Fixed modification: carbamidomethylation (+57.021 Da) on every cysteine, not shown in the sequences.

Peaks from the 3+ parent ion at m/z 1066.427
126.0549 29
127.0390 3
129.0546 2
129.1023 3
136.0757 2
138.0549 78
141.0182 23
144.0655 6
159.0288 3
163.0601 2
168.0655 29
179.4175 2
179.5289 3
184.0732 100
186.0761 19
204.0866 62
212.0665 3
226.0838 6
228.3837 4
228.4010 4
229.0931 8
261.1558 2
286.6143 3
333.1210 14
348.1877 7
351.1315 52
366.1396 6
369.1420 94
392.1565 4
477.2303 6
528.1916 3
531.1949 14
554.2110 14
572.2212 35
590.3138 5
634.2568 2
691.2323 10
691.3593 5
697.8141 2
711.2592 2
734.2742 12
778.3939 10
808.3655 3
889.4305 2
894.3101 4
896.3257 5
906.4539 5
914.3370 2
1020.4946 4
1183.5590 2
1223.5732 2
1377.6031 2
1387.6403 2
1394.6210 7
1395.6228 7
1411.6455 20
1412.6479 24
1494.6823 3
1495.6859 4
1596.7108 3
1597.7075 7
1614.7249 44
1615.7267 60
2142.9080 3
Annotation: 261.16 y(2) +NK, 348.19 y(3) +S, 477.23 y(4) +E, 590.31 y(5) +L, 691.36 y(6) +T, 778.39 y(7) +S, 906.45 y(8) +Q, 1020.49 y(9) +N, 1183.56 y(10) +Y, 229.09 b(2) +NN, 392.16 b(3) +Y, 634.26 b(5) +NQ, 129.10 y(1)-H2O, 889.43 y(8)-NH3, 212.07 b(2)-NH3, 138.05 HexNAc fragment, 144.07 HexNAc fragment, 168.07 HexNAc-2H2O, 186.08 HexNAc-H2O, 204.09 HexNAc, 366.14 HexHexNAc, 528.19 Hex2HexNAc, 1411.65 Y0, 1614.72 Y1, 136.08 Imm-Y, 1412.65 Y0 13C, 1615.73 Y1 13C
Peptide: NNYN[Glycan:HexNAc4Hex6]QSTLESNK isolated at M+1
Est. probability: 90%
Modified residues: an N-glycan of composition HexNAc4Hex6 on N4
Matched intensity: 46%
Cleavages seen: 9 of 11
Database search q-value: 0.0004
Protein's organism: Spodoptera frugiperda
Measured neutral mass: 3196.259 Da (M+1 peak)
Order taken from the database: N11-K12

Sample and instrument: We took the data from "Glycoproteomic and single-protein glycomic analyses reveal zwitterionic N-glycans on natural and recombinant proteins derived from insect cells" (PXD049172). Organisms in this study: Spodoptera frugiperda and Trichoplusia ni. Conditions of this sample: strain: Sf9; material: whole cell lysate; medium: IPL-41 medium without additives; time: 4 days; extract: tryptic glycopeptides, IP-HILIC enriched; fraction: IP-HILIC fraction 39. The digestion used trypsin. The mass spectrometer used for acquisition was Orbitrap Exploris 480.